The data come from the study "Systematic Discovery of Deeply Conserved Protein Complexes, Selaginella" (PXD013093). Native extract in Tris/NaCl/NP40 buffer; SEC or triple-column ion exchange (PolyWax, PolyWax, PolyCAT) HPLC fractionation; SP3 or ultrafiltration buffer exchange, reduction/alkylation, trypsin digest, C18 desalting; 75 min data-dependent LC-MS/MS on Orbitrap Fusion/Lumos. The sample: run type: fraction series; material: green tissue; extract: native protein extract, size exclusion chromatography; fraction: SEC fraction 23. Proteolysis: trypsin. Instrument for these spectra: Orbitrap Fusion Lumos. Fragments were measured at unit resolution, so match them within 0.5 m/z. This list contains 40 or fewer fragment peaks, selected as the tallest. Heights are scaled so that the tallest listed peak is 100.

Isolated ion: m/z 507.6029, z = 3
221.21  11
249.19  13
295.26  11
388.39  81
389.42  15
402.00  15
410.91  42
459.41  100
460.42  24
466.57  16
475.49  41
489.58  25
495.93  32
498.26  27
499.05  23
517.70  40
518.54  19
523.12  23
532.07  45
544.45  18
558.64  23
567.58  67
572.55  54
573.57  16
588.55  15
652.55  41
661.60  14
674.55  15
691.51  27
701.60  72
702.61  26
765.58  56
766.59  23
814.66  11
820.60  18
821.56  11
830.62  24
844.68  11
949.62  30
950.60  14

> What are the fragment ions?
- 388.39: y4
- 459.41: y5 +A
- 572.55: y6 +I
- 701.60: y7 +E
- 830.62: y8 +E
- 489.58: y9^2 +F
- 661.60: y12^2 +NET
- 544.45: b5
- 691.51: b6 +F
- 820.60: b7 +E
- 410.91: b7^2
- 949.62: b8 +E
- 475.49: b8^2
- 532.07: b9^2 +I
- 567.58: b10^2 +A
- 652.55: b12^2 +GL
- 674.55: b6-17
- 402.00: b7-18^2
- 466.57: b8-18^2
- 523.12: b9-18^2
- 558.64: b10-18^2
- 389.42: y4 isotope
- 460.42: y5 isotope
- 573.57: y6 isotope
- 702.61: y7 isotope
- 821.56: b7 isotope
- 950.60: b8 isotope

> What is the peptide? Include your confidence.
- AKNETFEEIAGLAK [very high, 99%]

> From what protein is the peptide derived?
anthranilate phosphoribosyltransferase (SELMODRAFT_230552, D8R2J8), residues 92 to 105; it is shared, with other genes numbering 1.

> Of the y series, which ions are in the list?
y4, y5, y6, y7, y8, y9 and y12.

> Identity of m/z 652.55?
Peak at m/z 652.55, assigned b12^2: the first 12 residues (AKNETFEEIAGL), charge 2+.